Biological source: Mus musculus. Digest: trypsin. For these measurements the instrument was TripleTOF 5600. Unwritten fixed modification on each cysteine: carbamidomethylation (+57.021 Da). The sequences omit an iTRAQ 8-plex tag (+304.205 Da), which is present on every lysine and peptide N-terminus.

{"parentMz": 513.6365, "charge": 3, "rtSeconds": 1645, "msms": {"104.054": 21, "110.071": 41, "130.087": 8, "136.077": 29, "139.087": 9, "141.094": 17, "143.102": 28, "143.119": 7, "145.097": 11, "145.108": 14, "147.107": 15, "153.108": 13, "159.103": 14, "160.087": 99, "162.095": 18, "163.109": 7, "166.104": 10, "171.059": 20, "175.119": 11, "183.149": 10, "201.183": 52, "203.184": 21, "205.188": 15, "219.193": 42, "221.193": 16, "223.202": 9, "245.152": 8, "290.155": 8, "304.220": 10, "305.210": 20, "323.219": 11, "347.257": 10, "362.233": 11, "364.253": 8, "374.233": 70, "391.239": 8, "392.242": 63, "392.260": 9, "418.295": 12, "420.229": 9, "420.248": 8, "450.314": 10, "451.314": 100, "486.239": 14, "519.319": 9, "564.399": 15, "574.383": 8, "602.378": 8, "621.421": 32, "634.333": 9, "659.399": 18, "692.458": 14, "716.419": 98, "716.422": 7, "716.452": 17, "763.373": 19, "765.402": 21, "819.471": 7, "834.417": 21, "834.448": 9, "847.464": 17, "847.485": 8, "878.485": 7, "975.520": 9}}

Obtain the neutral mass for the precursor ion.
Using (m/z − 1.00728) × 3, the mass is 1537.888 Da.

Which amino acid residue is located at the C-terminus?
K, that is, lysine.

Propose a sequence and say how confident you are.
1. SPIGGMAGIK	90%

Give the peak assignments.
451.314 y1 | 392.242 b1 | 621.421 y3 | 104.054 imm. M | 305.210 whole tag | 659.399 b4 | 847.464 b6 | 564.399 y2 | 692.458 y4 | 975.520 b8 | 574.383 a3 | 602.378 b3 | 819.471 a6 | 716.422 b5

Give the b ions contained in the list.
b1, b3, b4, b5, b6 and b8.

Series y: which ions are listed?
y1, y2, y3 and y4.